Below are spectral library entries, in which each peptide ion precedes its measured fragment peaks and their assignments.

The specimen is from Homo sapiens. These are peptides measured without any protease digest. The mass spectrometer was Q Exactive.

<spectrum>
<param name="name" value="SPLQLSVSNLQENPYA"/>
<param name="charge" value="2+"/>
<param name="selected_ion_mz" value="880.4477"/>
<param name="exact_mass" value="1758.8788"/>
<ions>
  <Peak mz="136.076" relInt="8" label="imm. Y"/>
  <Peak mz="233.128" relInt="47" label="int(PY-CO)"/>
  <Peak mz="242.150" relInt="7" label="int(LQ)"/>
  <Peak mz="253.118" relInt="17" label="y2"/>
  <Peak mz="258.108" relInt="5" label="int(QE)"/>
  <Peak mz="261.123" relInt="46" label="int(PY)"/>
  <Peak mz="298.175" relInt="6" label="b3"/>
  <Peak mz="339.202" relInt="13" label="int(PLQ)"/>
  <Peak mz="350.171" relInt="100" label="y3"/>
  <Peak mz="372.152" relInt="5" label="int(QEN)"/>
  <Peak mz="375.166" relInt="8" label="int(NPY)"/>
  <Peak mz="426.239" relInt="19" label="b4"/>
  <Peak mz="452.288" relInt="6" label="int(PLQL)"/>
  <Peak mz="464.212" relInt="11" label="y4"/>
  <Peak mz="511.322" relInt="7" label="a5"/>
  <Peak mz="539.320" relInt="29" label="b5"/>
  <Peak mz="547.287" relInt="6"/>
  <Peak mz="573.269" relInt="6"/>
  <Peak mz="608.341" relInt="12" label="b6-H2O"/>
  <Peak mz="626.350" relInt="7" label="b6"/>
  <Peak mz="644.303" relInt="9"/>
  <Peak mz="707.408" relInt="30" label="b7-H2O"/>
  <Peak mz="715.336" relInt="7"/>
  <Peak mz="725.416" relInt="17" label="b7"/>
  <Peak mz="794.436" relInt="5" label="b8-H2O"/>
  <Peak mz="801.411" relInt="15"/>
  <Peak mz="812.447" relInt="7" label="b8"/>
  <Peak mz="908.478" relInt="11" label="b9-H2O"/>
  <Peak mz="926.494" relInt="29" label="b9"/>
  <Peak mz="1021.567" relInt="8" label="b10-H2O"/>
  <Peak mz="1022.557" relInt="11" label="b10-NH3"/>
  <Peak mz="1039.580" relInt="44" label="b10"/>
  <Peak mz="1040.564" relInt="17"/>
  <Peak mz="1150.620" relInt="6" label="b11-NH3"/>
  <Peak mz="1167.627" relInt="15" label="b11"/>
  <Peak mz="1279.657" relInt="8" label="b12-NH3"/>
  <Peak mz="1280.633" relInt="6"/>
  <Peak mz="1296.679" relInt="19" label="b12"/>
  <Peak mz="1393.702" relInt="17" label="b13-NH3"/>
  <Peak mz="1410.729" relInt="30" label="b13"/>
</ions>
</spectrum>
Estimated probability: 99%

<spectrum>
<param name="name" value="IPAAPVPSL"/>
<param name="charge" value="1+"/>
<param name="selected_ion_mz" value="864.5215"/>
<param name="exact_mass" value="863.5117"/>
<ions>
  <Peak mz="120.080" relInt="4"/>
  <Peak mz="133.086" relInt="15"/>
  <Peak mz="155.070" relInt="6"/>
  <Peak mz="177.112" relInt="4"/>
  <Peak mz="197.129" relInt="3" label="int(PV)"/>
  <Peak mz="211.144" relInt="3" label="b2"/>
  <Peak mz="240.134" relInt="10" label="int(PAA)"/>
  <Peak mz="282.182" relInt="4" label="b3"/>
  <Peak mz="294.182" relInt="4" label="int(PVP)"/>
  <Peak mz="296.126" relInt="3"/>
  <Peak mz="310.215" relInt="3"/>
  <Peak mz="312.194" relInt="3"/>
  <Peak mz="316.187" relInt="61" label="y3"/>
  <Peak mz="325.223" relInt="7" label="a4"/>
  <Peak mz="353.219" relInt="19" label="b4"/>
  <Peak mz="407.268" relInt="4"/>
  <Peak mz="409.211" relInt="3"/>
  <Peak mz="436.255" relInt="21" label="int(PAAPV)"/>
  <Peak mz="441.233" relInt="6"/>
  <Peak mz="450.270" relInt="10" label="b5"/>
  <Peak mz="512.309" relInt="36" label="y5"/>
  <Peak mz="521.344" relInt="23" label="a6"/>
  <Peak mz="543.304" relInt="14"/>
  <Peak mz="546.217" relInt="6"/>
  <Peak mz="549.339" relInt="100" label="b6"/>
  <Peak mz="555.280" relInt="4"/>
  <Peak mz="556.266" relInt="4"/>
  <Peak mz="564.232" relInt="5"/>
  <Peak mz="583.346" relInt="12" label="y6"/>
  <Peak mz="656.333" relInt="3"/>
  <Peak mz="659.304" relInt="17"/>
  <Peak mz="677.315" relInt="17"/>
  <Peak mz="733.429" relInt="3" label="b8"/>
  <Peak mz="751.439" relInt="14" label="y8"/>
  <Peak mz="788.348" relInt="5"/>
  <Peak mz="803.395" relInt="5"/>
  <Peak mz="804.381" relInt="9"/>
  <Peak mz="806.357" relInt="15"/>
  <Peak mz="821.404" relInt="20"/>
  <Peak mz="920.409" relInt="6"/>
</ions>
</spectrum>
Estimated probability: 99%

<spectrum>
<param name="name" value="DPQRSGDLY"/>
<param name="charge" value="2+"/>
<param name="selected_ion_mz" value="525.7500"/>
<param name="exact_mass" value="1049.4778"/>
<ions>
  <Peak mz="129.102" relInt="6"/>
  <Peak mz="132.102" relInt="4"/>
  <Peak mz="136.076" relInt="23" label="imm. Y"/>
  <Peak mz="140.118" relInt="3"/>
  <Peak mz="155.034" relInt="3"/>
  <Peak mz="165.055" relInt="20"/>
  <Peak mz="166.053" relInt="4"/>
  <Peak mz="182.081" relInt="36" label="y1"/>
  <Peak mz="185.092" relInt="7" label="a2"/>
  <Peak mz="201.124" relInt="8"/>
  <Peak mz="260.088" relInt="3" label="int(SGD)"/>
  <Peak mz="321.153" relInt="8" label="b6^2"/>
  <Peak mz="382.220" relInt="3" label="int(PQR)"/>
  <Peak mz="421.210" relInt="5"/>
  <Peak mz="426.666" relInt="3"/>
  <Peak mz="468.234" relInt="3" label="y8^2"/>
  <Peak mz="494.024" relInt="5"/>
  <Peak mz="497.248" relInt="3" label="b4"/>
  <Peak mz="544.246" relInt="4"/>
  <Peak mz="641.299" relInt="49" label="b6"/>
  <Peak mz="710.343" relInt="8" label="y6"/>
  <Peak mz="726.343" relInt="4"/>
  <Peak mz="738.315" relInt="12" label="b7-H2O"/>
  <Peak mz="750.523" relInt="11"/>
  <Peak mz="751.367" relInt="4"/>
  <Peak mz="754.385" relInt="16"/>
  <Peak mz="756.324" relInt="100" label="b7"/>
  <Peak mz="792.359" relInt="3"/>
  <Peak mz="820.399" relInt="4" label="y7-H2O"/>
  <Peak mz="821.387" relInt="4" label="y7-NH3"/>
  <Peak mz="822.402" relInt="4"/>
  <Peak mz="838.408" relInt="13" label="y7"/>
  <Peak mz="841.370" relInt="8"/>
  <Peak mz="851.406" relInt="3" label="b8-H2O"/>
  <Peak mz="868.550" relInt="20"/>
  <Peak mz="869.405" relInt="29" label="b8"/>
  <Peak mz="900.430" relInt="8"/>
  <Peak mz="938.422" relInt="19"/>
  <Peak mz="951.630" relInt="9"/>
  <Peak mz="1051.714" relInt="48"/>
</ions>
</spectrum>
Estimated probability: 99%

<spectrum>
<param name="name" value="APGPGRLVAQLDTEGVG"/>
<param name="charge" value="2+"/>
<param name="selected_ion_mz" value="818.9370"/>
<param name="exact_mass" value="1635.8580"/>
<ions>
  <Peak mz="129.101" relInt="6"/>
  <Peak mz="141.101" relInt="3" label="a2"/>
  <Peak mz="157.097" relInt="5" label="y2-H2O"/>
  <Peak mz="175.107" relInt="3" label="y2"/>
  <Peak mz="187.108" relInt="5"/>
  <Peak mz="288.118" relInt="8" label="int(TEG)"/>
  <Peak mz="288.384" relInt="3"/>
  <Peak mz="312.153" relInt="3"/>
  <Peak mz="329.114" relInt="5"/>
  <Peak mz="355.068" relInt="4"/>
  <Peak mz="361.173" relInt="4" label="y4"/>
  <Peak mz="374.131" relInt="3"/>
  <Peak mz="438.755" relInt="4"/>
  <Peak mz="474.276" relInt="5" label="b10^2"/>
  <Peak mz="490.555" relInt="3"/>
  <Peak mz="498.222" relInt="4"/>
  <Peak mz="530.814" relInt="4" label="b11^2"/>
  <Peak mz="603.334" relInt="4"/>
  <Peak mz="624.858" relInt="4"/>
  <Peak mz="689.381" relInt="4"/>
  <Peak mz="696.863" relInt="5"/>
  <Peak mz="703.374" relInt="8" label="b14^2"/>
  <Peak mz="703.884" relInt="7"/>
  <Peak mz="748.444" relInt="20" label="b8"/>
  <Peak mz="754.414" relInt="9"/>
  <Peak mz="781.420" relInt="7" label="b16^2"/>
  <Peak mz="800.412" relInt="6"/>
  <Peak mz="947.540" relInt="30" label="b10"/>
  <Peak mz="1032.635" relInt="4" label="a11"/>
  <Peak mz="1060.619" relInt="23" label="b11"/>
  <Peak mz="1104.624" relInt="11"/>
  <Peak mz="1175.653" relInt="63" label="b12"/>
  <Peak mz="1258.694" relInt="17" label="b13-H2O"/>
  <Peak mz="1276.711" relInt="24" label="b13"/>
  <Peak mz="1387.729" relInt="27" label="b14-H2O"/>
  <Peak mz="1405.740" relInt="5" label="b14"/>
  <Peak mz="1444.750" relInt="45" label="b15-H2O"/>
  <Peak mz="1462.749" relInt="100" label="b15"/>
  <Peak mz="1533.830" relInt="19"/>
  <Peak mz="1636.853" relInt="17" label="precursor"/>
</ions>
</spectrum>
Estimated probability: 99%